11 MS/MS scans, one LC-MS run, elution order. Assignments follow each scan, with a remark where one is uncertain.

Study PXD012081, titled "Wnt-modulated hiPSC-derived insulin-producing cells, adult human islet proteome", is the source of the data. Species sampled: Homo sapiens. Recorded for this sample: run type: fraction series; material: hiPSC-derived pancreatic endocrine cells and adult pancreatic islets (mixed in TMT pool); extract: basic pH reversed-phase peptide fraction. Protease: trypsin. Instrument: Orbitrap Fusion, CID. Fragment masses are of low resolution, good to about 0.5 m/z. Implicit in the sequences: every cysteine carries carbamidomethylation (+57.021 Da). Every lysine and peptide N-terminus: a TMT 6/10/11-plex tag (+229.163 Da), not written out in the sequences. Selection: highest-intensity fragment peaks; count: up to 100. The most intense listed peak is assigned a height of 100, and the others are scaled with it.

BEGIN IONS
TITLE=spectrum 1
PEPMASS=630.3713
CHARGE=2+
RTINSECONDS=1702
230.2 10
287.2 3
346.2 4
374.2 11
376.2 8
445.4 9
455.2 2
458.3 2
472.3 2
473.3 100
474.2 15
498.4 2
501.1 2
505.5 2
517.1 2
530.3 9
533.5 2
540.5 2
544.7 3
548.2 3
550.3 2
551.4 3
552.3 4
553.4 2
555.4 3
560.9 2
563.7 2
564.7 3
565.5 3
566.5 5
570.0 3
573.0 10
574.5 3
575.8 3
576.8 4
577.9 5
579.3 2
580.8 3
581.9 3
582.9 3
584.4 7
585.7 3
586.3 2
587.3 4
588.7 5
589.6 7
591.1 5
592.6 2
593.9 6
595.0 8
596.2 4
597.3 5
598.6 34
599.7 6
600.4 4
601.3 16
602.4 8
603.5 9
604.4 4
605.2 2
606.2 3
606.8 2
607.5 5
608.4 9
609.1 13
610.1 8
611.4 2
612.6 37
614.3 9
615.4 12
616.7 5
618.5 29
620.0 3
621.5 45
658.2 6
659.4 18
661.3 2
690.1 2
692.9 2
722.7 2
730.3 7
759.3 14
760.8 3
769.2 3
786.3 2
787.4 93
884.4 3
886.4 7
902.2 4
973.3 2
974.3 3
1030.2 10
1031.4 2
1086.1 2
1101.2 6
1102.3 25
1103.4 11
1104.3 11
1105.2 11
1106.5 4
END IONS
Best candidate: ENVSQPK [less likely] or TNRADPK [less likely]
The fragments do not clearly separate these candidates.
Assigned peaks, assuming the first:
376.2,y1
445.4,a2
473.3,y2 or b2
555.4,b3-NH3
584.4,y3-NH3
601.3,y3
602.4,y3 M+1
621.5,precursor-H2O++
659.4,b4
787.4,y5 or b5

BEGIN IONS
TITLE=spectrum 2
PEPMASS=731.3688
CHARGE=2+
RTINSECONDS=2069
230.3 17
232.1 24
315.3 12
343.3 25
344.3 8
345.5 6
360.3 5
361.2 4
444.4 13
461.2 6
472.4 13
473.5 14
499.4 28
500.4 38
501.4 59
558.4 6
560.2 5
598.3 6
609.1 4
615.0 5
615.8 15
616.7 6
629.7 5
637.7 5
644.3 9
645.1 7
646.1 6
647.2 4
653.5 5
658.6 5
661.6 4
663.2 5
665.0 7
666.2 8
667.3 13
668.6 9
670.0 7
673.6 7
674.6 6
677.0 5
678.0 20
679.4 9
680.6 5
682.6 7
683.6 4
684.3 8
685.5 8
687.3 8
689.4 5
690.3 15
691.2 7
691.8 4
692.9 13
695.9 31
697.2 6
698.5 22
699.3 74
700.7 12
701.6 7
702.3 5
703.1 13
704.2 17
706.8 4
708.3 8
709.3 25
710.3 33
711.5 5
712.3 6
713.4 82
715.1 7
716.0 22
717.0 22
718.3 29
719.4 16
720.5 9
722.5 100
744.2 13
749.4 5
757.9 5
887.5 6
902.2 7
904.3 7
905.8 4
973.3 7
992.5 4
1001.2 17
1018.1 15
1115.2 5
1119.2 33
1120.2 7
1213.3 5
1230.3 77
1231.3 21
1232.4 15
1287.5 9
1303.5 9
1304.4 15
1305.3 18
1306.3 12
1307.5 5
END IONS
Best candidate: ITNCPSVNDGR [almost certain]
Theoretical neutral mass: 1460.7245 Da; Protein's organism: Homo sapiens; Order not fixed by the main ion series: P5-S6, N8-D9
Assigned peaks:
232.1,y2
315.3,a1 or y6-H2O++
343.3,b1
461.2,y4
558.4,b3
690.3,a4
718.3,b4
719.4,b4 M+1
722.5,precursor-H2O++
744.2,y7
902.2,b6
904.3,y8
973.3,a7
1001.2,b7 or y9-NH3
1018.1,y9
1119.2,y10
1120.2,y10 M+1
1230.3,b9
1231.3,b9 M+1
1287.5,b10

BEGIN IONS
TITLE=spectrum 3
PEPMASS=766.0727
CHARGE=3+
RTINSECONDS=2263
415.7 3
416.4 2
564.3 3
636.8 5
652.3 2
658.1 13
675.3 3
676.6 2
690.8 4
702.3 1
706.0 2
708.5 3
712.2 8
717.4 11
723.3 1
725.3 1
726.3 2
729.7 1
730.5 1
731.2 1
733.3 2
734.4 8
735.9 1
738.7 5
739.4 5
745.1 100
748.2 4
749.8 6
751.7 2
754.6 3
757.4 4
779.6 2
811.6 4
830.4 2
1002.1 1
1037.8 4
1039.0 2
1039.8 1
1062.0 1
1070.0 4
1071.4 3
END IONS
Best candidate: EGGSDLGM(+15.99)SGNSEPKK [highly likely]
Theoretical neutral mass: 2295.1985 Da; Protein's organism: Homo sapiens; Order not fixed by the main ion series: E1-D5, L6-E13, P14-K16
Assigned peaks:
675.3,b5
717.4,y9-H2O++
811.6,y11++
830.4,y3

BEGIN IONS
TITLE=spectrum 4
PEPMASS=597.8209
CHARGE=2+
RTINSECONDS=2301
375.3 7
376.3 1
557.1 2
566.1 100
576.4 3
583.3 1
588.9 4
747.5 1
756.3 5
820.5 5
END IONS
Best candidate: M(+15.99)ALVSADSR [about even]
Assigned peaks:
588.9,precursor-H2O++

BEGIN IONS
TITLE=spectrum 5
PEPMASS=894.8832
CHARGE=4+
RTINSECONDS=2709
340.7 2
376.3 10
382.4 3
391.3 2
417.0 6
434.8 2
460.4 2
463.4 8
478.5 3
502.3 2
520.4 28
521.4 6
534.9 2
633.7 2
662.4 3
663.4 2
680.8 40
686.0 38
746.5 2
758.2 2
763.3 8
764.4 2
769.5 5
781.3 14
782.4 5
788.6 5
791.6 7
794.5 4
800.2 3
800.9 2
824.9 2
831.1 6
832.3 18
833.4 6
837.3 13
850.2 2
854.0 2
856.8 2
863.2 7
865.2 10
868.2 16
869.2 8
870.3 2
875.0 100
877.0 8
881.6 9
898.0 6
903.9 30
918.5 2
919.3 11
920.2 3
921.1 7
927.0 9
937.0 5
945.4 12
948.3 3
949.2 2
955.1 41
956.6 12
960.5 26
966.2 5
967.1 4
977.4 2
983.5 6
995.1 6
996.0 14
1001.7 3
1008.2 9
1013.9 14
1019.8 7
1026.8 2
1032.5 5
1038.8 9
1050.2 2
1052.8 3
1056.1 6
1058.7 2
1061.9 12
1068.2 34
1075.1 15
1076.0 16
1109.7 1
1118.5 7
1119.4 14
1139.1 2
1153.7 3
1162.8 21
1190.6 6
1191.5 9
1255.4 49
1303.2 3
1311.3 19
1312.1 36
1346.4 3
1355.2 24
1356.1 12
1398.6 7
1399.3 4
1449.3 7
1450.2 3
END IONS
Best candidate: NSCGDGFCSRPNM(+15.99)CTCSSGQISSTCGSK [almost certain]
Theoretical neutral mass: 3575.5032 Da; Protein's organism: Homo sapiens; Order not fixed by the main ion series: N1-R10, P11-C14, T15-C16, G19-Q20, T24-C25, G26-S27
Assigned peaks:
376.3,y1
520.4,y3
521.4,y3 M+1
686.0,b10++
781.3,y5
782.4,y5 M+1
868.2,y6
869.2,y6 M+1
945.4,b14++
955.1,y7
1068.2,y8
1075.1,b16++
1119.4,b17++
1162.8,b18++
1255.4,b20++
1311.3,b21++
1355.2,b22++

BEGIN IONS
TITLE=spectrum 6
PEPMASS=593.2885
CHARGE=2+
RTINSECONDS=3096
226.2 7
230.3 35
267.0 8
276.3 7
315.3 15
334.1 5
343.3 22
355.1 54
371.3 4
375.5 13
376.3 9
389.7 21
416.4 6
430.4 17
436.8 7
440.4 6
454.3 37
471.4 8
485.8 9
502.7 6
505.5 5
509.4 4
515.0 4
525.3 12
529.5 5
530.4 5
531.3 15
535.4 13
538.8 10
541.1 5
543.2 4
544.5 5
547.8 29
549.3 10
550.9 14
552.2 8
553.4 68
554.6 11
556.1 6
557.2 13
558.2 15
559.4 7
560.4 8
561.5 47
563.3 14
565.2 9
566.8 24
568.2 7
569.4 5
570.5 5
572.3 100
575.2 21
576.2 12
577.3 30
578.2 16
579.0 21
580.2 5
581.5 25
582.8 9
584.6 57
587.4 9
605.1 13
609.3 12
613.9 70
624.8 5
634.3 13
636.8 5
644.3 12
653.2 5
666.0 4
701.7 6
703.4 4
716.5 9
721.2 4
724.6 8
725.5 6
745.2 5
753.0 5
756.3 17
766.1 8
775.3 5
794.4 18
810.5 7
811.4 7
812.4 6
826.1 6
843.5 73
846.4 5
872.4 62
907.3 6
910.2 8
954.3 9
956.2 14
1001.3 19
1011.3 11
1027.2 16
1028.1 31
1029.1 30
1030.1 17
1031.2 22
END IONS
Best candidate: ISFGCCGR [almost certain]
Theoretical neutral mass: 1184.5633 Da; Protein's organism: Homo sapiens; Order not fixed by the main ion series: G7-R8
Assigned peaks:
315.3,a1
343.3,b1
430.4,b2
549.3,a3
552.2,y4
577.3,b3
584.6,precursor-H2O++
609.3,y5
634.3,b4
756.3,y6
794.4,b5
843.5,y7
954.3,b6

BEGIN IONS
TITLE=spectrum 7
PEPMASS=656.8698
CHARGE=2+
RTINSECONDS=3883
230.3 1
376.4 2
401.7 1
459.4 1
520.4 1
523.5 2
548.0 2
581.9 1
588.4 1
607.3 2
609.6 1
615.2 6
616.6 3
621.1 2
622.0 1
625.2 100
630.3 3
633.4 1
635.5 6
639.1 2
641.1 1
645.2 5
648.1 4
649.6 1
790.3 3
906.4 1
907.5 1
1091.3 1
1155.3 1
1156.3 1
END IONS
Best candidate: GNFLEM(+15.99)K [highly likely]
Theoretical neutral mass: 1311.7263 Da; Protein's organism: Homo sapiens; Order not fixed by the main ion series: G1-E5, M6-K7
Assigned peaks:
635.5,y3-NH3
648.1,precursor-H2O++
790.3,b5

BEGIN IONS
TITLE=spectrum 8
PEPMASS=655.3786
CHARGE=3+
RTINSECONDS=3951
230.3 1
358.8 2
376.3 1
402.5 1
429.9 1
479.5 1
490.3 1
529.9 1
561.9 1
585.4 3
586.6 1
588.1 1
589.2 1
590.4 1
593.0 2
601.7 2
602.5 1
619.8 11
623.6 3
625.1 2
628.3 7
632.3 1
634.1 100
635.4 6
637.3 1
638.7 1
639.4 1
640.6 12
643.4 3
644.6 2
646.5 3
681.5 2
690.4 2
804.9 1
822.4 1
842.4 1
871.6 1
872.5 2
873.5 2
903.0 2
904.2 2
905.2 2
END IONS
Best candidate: KESM(+15.99)ATGSIPITVR [highly likely]
Theoretical neutral mass: 1963.1178 Da; Protein's organism: Homo sapiens; Order not fixed by the main ion series: K1-S8, P10-R14
Assigned peaks:
585.4,y5
586.6,y5 M+1
634.1,b8++
690.4,b9++

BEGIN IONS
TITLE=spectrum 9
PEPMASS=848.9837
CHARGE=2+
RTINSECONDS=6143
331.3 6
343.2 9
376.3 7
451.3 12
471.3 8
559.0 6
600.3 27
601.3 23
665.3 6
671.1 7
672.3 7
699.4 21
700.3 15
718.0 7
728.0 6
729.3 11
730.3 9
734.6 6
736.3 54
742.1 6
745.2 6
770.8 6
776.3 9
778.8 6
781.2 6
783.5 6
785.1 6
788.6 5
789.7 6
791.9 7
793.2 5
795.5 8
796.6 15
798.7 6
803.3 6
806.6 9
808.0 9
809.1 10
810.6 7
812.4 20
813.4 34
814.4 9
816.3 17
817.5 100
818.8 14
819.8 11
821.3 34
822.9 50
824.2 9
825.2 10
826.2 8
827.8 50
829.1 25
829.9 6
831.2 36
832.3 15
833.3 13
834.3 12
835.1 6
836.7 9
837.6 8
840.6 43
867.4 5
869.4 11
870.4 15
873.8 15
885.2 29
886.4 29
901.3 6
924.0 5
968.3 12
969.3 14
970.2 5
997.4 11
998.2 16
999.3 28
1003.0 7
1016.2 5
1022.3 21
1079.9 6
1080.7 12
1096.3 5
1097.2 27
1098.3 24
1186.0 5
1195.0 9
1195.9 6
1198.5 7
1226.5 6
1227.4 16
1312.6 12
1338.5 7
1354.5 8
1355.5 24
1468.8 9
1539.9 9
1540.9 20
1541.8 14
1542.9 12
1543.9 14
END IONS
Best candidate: LQEVLGVQTGGPGGR [almost certain]
Theoretical neutral mass: 1695.9471 Da; Protein's organism: Homo sapiens; Order not fixed by the main ion series: Q8-R15
Assigned peaks:
343.2,b1
471.3,b2
600.3,b3
699.4,b4
729.3,y8
795.5,b5-NH3
812.4,b5
867.4,y10-H2O
869.4,b6
885.2,y10
968.3,b7
1226.5,y13

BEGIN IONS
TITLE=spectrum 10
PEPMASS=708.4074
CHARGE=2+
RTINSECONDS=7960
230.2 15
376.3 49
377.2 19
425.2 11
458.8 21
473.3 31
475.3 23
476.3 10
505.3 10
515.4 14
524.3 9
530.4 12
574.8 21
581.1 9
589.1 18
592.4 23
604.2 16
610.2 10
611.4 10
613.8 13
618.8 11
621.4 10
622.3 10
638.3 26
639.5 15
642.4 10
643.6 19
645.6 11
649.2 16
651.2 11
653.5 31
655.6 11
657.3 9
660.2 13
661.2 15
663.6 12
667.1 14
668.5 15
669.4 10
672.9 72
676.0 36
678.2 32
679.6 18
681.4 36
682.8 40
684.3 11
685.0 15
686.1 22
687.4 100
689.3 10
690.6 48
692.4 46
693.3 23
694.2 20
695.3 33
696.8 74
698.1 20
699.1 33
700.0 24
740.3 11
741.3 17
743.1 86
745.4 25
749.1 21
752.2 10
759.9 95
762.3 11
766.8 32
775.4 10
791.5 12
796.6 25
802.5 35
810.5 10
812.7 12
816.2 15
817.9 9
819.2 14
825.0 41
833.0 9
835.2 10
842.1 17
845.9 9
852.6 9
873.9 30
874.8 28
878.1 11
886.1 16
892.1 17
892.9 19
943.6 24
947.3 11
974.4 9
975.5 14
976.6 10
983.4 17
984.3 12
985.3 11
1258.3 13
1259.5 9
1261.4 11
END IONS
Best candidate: FFGNFTPK [highly likely]
Theoretical neutral mass: 1414.8015 Da; Protein's organism: Homo sapiens; Order not fixed by the main ion series: F1-F2, G3-N4, F5-T6
Assigned peaks:
376.3,y1
473.3,y2
524.3,b2
695.3,b4
699.1,precursor-H2O++
943.6,b6

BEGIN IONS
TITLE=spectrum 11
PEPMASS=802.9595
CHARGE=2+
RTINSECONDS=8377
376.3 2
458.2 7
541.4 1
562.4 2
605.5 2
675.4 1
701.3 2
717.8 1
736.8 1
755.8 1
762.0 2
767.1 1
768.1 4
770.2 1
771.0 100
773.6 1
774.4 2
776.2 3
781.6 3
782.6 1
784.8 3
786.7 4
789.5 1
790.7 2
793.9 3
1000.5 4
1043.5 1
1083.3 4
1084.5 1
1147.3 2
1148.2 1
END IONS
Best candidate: LDM(+15.99)PEVLWK [highly likely]
Theoretical neutral mass: 1603.9049 Da; Protein's organism: Homo sapiens; Order not fixed by the main ion series: L1-D2, P4-W8
Assigned peaks:
376.3,y1
458.2,b2
605.5,b3
793.9,precursor-H2O++
1000.5,y6